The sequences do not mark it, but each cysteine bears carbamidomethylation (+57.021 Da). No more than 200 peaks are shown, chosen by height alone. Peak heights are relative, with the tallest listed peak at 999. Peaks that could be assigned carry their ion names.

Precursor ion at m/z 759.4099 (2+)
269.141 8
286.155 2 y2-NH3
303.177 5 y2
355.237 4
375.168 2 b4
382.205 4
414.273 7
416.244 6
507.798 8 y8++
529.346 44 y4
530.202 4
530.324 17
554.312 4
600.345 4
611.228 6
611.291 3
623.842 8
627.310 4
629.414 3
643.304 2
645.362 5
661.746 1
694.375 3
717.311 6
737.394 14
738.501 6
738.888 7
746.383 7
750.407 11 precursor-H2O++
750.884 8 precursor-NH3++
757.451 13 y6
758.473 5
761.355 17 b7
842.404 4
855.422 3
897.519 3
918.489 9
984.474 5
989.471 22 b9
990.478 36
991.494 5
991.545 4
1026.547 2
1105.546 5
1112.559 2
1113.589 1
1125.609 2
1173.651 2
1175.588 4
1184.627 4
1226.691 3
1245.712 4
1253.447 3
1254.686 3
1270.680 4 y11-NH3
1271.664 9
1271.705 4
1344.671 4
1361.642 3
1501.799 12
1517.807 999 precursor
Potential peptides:
- MVSGETRLDLLQR (confidence 60%)
- something unlisted (confidence 40%)

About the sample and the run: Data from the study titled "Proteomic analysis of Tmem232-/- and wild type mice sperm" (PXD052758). Species sampled: Mus musculus. Conditions of this sample: material: sperm from caudal epididymis; time: 8 weeks old; multiplexed genotypes: Tmem232 knockout and wild type. Proteins were subjected to digestion with trypsin. The instrument used was timsTOF Pro. Charge deconvolution was applied to those fragments whose charge was readable.